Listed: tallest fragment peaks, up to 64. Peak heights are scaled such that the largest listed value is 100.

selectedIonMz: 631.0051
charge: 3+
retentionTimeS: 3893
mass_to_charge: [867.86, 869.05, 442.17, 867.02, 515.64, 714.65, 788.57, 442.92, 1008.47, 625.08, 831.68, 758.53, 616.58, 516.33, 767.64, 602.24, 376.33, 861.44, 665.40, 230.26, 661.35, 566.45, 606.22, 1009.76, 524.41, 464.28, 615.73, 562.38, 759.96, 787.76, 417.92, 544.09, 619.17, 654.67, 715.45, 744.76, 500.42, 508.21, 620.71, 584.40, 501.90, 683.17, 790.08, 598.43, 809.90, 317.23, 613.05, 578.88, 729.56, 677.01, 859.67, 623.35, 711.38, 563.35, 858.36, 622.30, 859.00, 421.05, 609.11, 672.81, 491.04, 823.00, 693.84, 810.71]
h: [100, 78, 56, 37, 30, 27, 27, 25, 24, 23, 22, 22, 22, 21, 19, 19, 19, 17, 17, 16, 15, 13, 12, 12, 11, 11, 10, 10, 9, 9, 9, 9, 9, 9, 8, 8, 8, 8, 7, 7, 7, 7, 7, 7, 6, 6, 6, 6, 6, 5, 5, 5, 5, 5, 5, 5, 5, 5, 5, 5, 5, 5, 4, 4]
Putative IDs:
1. [TMT6plex]-SFPQGFDTVVGEK[TMT6plex] with a sodium ion in place of a proton (+21.982 Da); the site is not settled 90%
Organism: Mus musculus | Neutral mass: 1889.993 Da
Peak identities: 317.23: b1; 376.33: y1; 464.28: b2; 515.64: b7 2+; 562.38: y3; 566.45: b8 2+; 602.24: y9 2+; 615.73: b9 2+; 625.08: p-H2O 3+; 661.35: y4; 665.40: b10 2+; 693.84: b11 2+; 714.65: y11 2+; 758.53: b12 2+; 787.76: y12 2+; 861.44: y6

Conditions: Organisms in this study: Homo sapiens and Mus musculus. Conditions of this sample: material: sorted blood reticulocytes; method: TMT multiplexed, SPS-MS3 with FAIMS; fraction: BPRP fraction 08. Digest: trypsin. Fragmentation mode: CID. Fragment m/z values are accurate only to about 0.5.